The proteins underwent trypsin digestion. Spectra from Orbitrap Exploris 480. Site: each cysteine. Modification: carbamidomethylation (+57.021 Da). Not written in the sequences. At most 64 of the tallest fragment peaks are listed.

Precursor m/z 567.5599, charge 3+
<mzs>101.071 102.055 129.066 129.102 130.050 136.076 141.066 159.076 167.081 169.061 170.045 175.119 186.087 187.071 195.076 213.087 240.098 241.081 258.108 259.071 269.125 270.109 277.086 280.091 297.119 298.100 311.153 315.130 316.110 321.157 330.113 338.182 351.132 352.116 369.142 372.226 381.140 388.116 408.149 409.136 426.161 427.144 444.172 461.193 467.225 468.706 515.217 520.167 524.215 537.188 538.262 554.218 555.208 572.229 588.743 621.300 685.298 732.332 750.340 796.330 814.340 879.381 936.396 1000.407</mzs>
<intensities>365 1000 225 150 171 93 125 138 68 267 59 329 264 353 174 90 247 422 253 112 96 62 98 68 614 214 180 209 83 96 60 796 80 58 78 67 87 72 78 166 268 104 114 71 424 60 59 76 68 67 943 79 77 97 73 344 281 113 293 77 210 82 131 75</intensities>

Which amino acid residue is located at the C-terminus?
R = arginine.

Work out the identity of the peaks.
175.119 = y1; 338.182 = y2; 467.225 = y3; 538.262 = y4; 685.298 = y5; 814.340 = y6; 1000.407 = y8; 187.071 = b2; 315.130 = b3; 444.172 = b4; 572.229 = b5; 321.157 = y2-NH3; 621.300 = y5-CH4SO; 750.340 = y6-CH4SO; 796.330 = y6-H2O; 879.381 = y7-CH4SO; 169.061 = b2-H2O; 297.119 = b3-H2O; 298.100 = b3-NH3; 426.161 = b4-H2O; 427.144 = b4-NH3; 554.218 = b5-H2O; 555.208 = b5-NH3; 102.055 = a1; 159.076 = a2; 186.087 = internal-GQ; 240.098 = internal-QE-H2O; 258.108 = internal-QE; 277.086 = internal-EM[Oxidation]; 101.071 = imm. Q; 136.076 = imm. Y

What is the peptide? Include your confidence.
  EGQEQEGEEM[Oxidation]AEYR, 99%

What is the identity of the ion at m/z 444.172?
m/z 444.172 is labelled b4, which refers to the first 4 residues (EGQE), charge 1+.

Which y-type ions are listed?
y1, y2, y3, y4, y5, y6 and y8.

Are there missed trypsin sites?
Count: 0.